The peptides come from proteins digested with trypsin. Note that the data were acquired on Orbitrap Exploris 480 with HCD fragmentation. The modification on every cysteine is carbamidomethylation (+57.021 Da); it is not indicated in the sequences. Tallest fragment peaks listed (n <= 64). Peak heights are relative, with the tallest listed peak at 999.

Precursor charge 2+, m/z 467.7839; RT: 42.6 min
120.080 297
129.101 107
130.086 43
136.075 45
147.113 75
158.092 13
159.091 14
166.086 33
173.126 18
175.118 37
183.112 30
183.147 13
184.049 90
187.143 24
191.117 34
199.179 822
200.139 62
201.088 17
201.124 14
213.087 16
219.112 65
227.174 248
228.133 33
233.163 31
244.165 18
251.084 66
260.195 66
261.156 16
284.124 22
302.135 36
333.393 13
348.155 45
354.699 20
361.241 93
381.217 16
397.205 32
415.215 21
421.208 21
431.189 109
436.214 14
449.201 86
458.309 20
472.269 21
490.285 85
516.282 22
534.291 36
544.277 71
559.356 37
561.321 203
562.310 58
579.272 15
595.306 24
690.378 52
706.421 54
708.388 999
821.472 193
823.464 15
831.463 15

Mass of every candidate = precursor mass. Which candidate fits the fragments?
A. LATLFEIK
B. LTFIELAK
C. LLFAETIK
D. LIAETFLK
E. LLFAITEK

Best fit: C

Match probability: 0.99
What each peak is:
m/z 120.080: imm(F)
m/z 129.101: y1-H2O
m/z 130.086: y1-NH3
m/z 147.113: y1
m/z 191.117: internal FA-CO
m/z 199.179: a2
m/z 201.088: internal AE
m/z 219.112: internal FA
m/z 227.174: b2
m/z 233.163: internal LF-CO
m/z 260.195: y2
m/z 261.156: internal LF
m/z 284.124: internal AET-H2O
m/z 302.135: internal AET
m/z 348.155: internal FAE
m/z 354.699: y6²⁺
m/z 361.241: y3
m/z 415.215: internal AETI
m/z 449.201: internal FAET
m/z 472.269: y4-H2O
m/z 490.285: y4
m/z 561.321: y5
m/z 690.378: y6-H2O
m/z 708.388: y6
m/z 821.472: y7